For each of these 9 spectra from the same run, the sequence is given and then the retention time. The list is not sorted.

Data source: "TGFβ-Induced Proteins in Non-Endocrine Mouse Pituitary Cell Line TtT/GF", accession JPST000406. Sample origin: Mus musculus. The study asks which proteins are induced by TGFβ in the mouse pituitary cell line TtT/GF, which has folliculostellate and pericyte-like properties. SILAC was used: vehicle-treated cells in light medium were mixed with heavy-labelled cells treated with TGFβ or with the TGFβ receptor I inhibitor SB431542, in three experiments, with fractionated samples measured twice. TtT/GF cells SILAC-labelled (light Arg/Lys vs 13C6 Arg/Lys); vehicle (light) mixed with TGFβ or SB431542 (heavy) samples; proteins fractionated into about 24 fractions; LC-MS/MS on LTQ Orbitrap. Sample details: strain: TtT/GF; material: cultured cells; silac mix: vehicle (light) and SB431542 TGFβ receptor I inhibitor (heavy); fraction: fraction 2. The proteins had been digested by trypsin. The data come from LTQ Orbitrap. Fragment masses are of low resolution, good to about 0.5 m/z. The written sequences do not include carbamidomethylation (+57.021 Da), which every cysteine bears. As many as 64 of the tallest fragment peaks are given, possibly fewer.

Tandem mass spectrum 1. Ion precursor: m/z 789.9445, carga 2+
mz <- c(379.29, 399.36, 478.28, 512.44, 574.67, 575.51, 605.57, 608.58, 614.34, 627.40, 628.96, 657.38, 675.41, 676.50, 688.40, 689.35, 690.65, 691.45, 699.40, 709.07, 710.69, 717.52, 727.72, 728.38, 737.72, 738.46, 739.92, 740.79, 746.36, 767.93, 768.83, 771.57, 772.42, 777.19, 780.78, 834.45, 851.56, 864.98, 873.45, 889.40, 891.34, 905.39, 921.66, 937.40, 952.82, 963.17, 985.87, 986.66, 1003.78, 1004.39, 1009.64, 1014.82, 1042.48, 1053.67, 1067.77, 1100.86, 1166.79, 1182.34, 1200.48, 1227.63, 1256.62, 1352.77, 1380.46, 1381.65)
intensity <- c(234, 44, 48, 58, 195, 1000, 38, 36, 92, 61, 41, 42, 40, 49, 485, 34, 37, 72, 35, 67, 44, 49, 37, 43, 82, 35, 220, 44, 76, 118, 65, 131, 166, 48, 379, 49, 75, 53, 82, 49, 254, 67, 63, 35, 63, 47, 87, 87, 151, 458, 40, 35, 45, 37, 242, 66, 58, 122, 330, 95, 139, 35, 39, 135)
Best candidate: LLDAVDTYIPVPTR(+6.02)
Confidence: 99%
Identified fragments: 575.51 is y5; 688.40 is y6; 1004.39 is b9; 780.78 is precursor-H2O^2; 1200.48 is b11; 891.34 is b8; 1067.77 is y9; 379.29 is y3; 986.66 is b9-H2O; 873.45 is b8-H2O; 851.56 is y7; 627.40 is b6; 512.44 is b5; 1166.79 is y10; 834.45 is y7-NH3; 478.28 is y4; 728.38 is b7; 1352.77 is y12; 689.35 is y6 iso1
Recorded at 70.9 min

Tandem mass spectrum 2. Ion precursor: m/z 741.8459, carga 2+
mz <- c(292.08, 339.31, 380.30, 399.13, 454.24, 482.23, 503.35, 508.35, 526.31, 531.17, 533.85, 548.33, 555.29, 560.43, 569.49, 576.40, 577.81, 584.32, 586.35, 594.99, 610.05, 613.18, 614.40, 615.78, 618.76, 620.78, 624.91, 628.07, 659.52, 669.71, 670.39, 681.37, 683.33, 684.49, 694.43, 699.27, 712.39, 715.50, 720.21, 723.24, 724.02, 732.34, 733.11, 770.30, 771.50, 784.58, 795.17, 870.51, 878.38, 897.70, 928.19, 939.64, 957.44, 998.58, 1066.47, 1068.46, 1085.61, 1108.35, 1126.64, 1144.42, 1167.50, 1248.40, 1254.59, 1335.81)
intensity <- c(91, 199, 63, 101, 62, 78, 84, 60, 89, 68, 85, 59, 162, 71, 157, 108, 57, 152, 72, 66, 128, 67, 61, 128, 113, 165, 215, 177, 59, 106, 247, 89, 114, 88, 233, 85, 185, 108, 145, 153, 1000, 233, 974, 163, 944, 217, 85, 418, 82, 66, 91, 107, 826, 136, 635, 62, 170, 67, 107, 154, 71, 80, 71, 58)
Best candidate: FSYQSVTTDDWK(+6.02)
Confidence: 99%
Identified fragments: 733.11 is precursor-H2O^2; 771.50 is y6; 957.44 is y8; 870.51 is y7; 670.39 is y5; 694.43 is b6-H2O; 624.91 is y10^2; 339.31 is y2; 712.39 is b6; 1085.61 is y9; 569.49 is y4; 1144.42 is b10; 1126.64 is b10-H2O; 526.31 is b4; 380.30 is b3-H2O; 454.24 is y3; 508.35 is b4-H2O; 659.52 is y11-H2O^2; 1335.81 is y11
Recorded at 57.4 min

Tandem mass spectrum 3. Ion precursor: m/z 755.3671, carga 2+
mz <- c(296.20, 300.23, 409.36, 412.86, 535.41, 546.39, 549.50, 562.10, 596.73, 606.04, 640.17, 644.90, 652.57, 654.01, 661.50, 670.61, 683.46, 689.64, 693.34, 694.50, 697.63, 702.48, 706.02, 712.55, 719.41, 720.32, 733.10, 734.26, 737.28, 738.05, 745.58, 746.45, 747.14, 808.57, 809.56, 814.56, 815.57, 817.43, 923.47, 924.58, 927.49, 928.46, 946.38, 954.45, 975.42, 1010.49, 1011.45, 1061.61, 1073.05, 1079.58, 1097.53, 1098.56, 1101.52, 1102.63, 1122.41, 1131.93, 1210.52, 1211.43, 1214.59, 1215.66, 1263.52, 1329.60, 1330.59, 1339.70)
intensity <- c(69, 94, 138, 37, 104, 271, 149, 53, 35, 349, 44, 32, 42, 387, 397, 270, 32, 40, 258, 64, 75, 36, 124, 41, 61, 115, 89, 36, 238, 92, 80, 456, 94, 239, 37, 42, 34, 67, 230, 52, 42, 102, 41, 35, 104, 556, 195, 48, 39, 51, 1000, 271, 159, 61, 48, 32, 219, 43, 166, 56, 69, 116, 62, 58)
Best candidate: VAELSSDDFHLDR(+6.02)
Confidence: 99%
Identified fragments: 1097.53 is y9; 1010.49 is y8; 746.45 is precursor-H2O^2; 661.50 is y11-H2O^2; 606.04 is y10^2; 546.39 is y4; 1098.56 is y9 iso1; 670.61 is y11^2; 693.34 is y5; 808.57 is y6; 923.47 is y7; 1210.52 is y10; 1011.45 is y8 iso1; 1214.59 is b11; 1101.52 is b10; 549.50 is y9^2; 409.36 is y3; 706.02 is y12^2; 1329.60 is b12; 300.23 is b3; 747.14 is precursor-NH3^2; 296.20 is y2; 817.43 is b8; 694.50 is y5 iso1; 1330.59 is b12 iso1; 1102.63 is b10 iso1; 1339.70 is y11; 1215.66 is b11 iso1; 924.58 is y7 iso1; 1079.58 is y9-H2O; 1211.43 is y10 iso1; 946.38 is b9-H2O; 809.56 is y6 iso1; 702.48 is b7
Recorded at 50.1 min

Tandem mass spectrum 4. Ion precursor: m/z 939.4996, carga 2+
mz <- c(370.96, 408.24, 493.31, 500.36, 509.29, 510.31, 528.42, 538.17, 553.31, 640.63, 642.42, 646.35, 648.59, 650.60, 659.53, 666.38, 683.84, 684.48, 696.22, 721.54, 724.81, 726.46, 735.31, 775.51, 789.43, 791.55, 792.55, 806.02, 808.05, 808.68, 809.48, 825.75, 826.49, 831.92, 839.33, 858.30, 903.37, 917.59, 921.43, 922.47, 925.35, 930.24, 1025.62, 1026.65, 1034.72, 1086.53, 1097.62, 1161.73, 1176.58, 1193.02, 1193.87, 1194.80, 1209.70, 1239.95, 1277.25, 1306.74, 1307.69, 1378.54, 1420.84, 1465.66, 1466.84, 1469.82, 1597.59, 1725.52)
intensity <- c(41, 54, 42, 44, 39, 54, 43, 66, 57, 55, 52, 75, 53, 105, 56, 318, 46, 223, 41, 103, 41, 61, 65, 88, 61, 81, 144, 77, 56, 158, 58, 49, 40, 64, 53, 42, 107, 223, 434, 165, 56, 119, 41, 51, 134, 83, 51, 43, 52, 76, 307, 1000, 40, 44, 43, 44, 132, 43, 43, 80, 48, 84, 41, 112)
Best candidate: TVQELLPASFGPEDLQK(+6.02)
Confidence: 99%
Identified fragments: 1194.80 is y11; 921.43 is b9-H2O or y8-H2O; 666.38 is b6-H2O; 684.48 is b6; 792.55 is y7; 1307.69 is y12; 930.24 is precursor-H2O^2; 775.51 is y14^2 or y7-NH3; 1086.53 is b10; 735.31 is y6; 553.31 is b5-H2O; 1176.58 is y11-H2O; 1097.62 is y10; 1026.65 is y9; 1420.84 is y13; 509.29 is y4
Recorded at 71.0 min

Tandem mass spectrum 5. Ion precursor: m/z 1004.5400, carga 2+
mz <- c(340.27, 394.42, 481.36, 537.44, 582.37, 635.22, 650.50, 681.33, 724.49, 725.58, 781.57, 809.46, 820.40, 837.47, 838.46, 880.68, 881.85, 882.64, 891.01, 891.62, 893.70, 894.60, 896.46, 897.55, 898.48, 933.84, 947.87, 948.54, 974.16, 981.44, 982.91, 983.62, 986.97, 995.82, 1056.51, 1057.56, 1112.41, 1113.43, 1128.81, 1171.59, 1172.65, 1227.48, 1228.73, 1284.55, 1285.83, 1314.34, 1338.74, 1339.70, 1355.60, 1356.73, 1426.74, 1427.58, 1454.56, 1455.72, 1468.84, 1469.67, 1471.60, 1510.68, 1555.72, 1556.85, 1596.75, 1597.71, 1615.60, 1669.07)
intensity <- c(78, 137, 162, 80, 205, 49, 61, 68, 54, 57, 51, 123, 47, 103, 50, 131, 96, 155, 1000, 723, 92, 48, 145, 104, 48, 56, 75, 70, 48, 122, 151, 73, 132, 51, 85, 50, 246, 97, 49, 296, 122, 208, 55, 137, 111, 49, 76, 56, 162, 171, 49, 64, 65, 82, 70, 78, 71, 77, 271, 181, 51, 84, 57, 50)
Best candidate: LNPQTGLIDYDQLALTAR(+6.02)
Confidence: 99%
Identified fragments: 891.01 is y16^2; 1171.59 is y10; 1555.72 is y14; 1556.85 is y14 iso1; 1284.55 is y11; 809.46 is a8; 1172.65 is y10 iso1; 837.47 is b8; 893.70 is y8; 1056.51 is y9; 947.87 is y17^2; 1471.60 is b13; 650.50 is y6; 724.49 is b7; 838.46 is b8 iso1; 1057.56 is y9 iso1; 894.60 is y8 iso1; 820.40 is b8-NH3
Recorded at 72.2 min

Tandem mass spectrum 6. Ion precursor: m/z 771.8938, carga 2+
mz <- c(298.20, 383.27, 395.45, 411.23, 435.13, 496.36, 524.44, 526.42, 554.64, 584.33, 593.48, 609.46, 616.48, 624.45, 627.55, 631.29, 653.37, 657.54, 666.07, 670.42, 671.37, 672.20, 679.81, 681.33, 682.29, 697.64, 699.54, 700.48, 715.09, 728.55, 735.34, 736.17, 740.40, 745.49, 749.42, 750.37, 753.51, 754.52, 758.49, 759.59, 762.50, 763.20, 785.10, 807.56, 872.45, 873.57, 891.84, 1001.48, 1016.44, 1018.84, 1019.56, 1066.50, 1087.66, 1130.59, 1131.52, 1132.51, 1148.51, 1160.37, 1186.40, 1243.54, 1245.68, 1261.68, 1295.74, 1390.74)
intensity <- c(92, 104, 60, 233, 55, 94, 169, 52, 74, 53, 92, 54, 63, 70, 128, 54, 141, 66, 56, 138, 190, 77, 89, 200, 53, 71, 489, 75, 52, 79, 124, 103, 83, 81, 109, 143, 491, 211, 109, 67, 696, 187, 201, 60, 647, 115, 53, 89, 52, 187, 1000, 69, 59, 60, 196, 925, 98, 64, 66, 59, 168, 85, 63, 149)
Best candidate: SPLIIFSDCDLEK(+6.02)
Confidence: 99%
Identified fragments: 1019.56 is y8; 1132.51 is y9; 762.50 is precursor-H2O^2; 872.45 is y7; 411.23 is b4; 524.44 is b5; 1245.68 is y10; 1390.74 is b12; 653.37 is y5-NH3 or b6-H2O; 670.42 is y5; 873.57 is b8; 758.49 is b7; 383.27 is a4; 1148.51 is b10; 496.36 is a5; 298.20 is b3; 1001.48 is y8-H2O; 1261.68 is b11; 728.55 is y12^2; 759.59 is b7 iso1; 1130.59 is b10-H2O; 395.45 is y3; 1243.54 is b11-H2O
Recorded at 70.2 min

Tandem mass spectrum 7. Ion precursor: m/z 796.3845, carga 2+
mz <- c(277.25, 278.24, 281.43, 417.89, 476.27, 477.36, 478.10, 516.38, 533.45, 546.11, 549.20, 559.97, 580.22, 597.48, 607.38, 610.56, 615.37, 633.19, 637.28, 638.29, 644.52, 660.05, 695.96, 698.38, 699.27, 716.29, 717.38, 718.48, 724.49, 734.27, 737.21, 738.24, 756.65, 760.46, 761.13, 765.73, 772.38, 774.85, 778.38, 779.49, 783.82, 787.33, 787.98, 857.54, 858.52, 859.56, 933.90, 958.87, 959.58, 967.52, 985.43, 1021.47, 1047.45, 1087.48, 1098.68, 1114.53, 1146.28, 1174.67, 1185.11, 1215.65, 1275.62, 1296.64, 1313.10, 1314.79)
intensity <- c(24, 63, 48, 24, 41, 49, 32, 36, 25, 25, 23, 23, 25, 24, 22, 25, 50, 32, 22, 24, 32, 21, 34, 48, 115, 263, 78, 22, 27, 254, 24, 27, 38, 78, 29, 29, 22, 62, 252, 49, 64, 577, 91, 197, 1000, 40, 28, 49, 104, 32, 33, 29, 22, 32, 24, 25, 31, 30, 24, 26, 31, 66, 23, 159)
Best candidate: SNDTSQTPPGETVPR(+6.02)
Confidence: 99%
Identified fragments: 858.52 is y8; 787.33 is precursor-H2O^2; 716.29 is b7-H2O; 734.27 is b7; 1314.79 is b13; 959.58 is y9; 1296.64 is b13-H2O; 278.24 is y2; 615.37 is b6-H2O; 859.56 is y8 iso1; 695.96 is y13^2; 985.43 is b10; 967.52 is b10-H2O; 633.19 is b6; 1275.62 is y12; 1174.67 is y11; 1215.65 is b12; 1114.53 is b11; 607.38 is y5
Recorded at 31.0 min

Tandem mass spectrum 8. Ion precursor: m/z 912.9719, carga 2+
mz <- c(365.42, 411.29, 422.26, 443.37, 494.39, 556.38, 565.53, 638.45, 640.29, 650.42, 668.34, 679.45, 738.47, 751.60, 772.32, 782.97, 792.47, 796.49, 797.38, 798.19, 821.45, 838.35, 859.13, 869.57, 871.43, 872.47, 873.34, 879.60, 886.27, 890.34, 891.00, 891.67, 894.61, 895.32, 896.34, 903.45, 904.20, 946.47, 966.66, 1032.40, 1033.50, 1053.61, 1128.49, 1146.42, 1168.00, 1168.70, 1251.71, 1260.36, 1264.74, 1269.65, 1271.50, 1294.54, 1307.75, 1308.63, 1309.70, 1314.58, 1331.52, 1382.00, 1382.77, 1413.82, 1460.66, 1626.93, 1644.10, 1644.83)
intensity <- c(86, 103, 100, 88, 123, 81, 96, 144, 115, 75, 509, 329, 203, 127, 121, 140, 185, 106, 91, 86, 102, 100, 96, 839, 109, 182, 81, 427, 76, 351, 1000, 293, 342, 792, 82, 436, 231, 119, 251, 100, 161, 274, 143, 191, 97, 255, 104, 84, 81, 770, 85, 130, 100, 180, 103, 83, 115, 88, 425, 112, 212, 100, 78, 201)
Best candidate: SQNIITDSSSLNAEAIR(+6.02)
Confidence: 99%
Identified fragments: 869.57 is y16^2; 1269.65 is y12; 879.60 is y8; 1382.77 is y13; 679.45 is y6; 1053.61 is y10; 1168.70 is y11; 966.66 is y9; 1460.66 is b14; 1644.83 is b16; 792.47 is y7; 1033.50 is b10; 1128.49 is b11-H2O; 494.39 is y4; 772.32 is b7; 946.47 is b9; 640.29 is b6-NH3; 443.37 is b4; 365.42 is y3; 1314.58 is b13-NH3; 556.38 is b5
Recorded at 56.4 min

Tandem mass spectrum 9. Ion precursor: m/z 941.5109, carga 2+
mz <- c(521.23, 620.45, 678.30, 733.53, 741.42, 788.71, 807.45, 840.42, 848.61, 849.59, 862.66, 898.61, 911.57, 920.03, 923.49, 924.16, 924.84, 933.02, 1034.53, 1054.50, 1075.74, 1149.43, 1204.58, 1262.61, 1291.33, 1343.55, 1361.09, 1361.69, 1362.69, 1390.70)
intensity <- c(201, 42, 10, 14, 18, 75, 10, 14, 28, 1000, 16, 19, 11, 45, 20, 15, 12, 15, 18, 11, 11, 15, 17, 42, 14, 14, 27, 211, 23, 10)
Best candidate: ALPPLWENLDLVPAGDR(+6.02)
Confidence: 99%
Identified fragments: 849.59 is y15^2; 1361.69 is b12; 521.23 is y5; 620.45 is y6; 1262.61 is b11; 848.61 is y8; 1362.69 is b12 iso1
Recorded at 89.8 min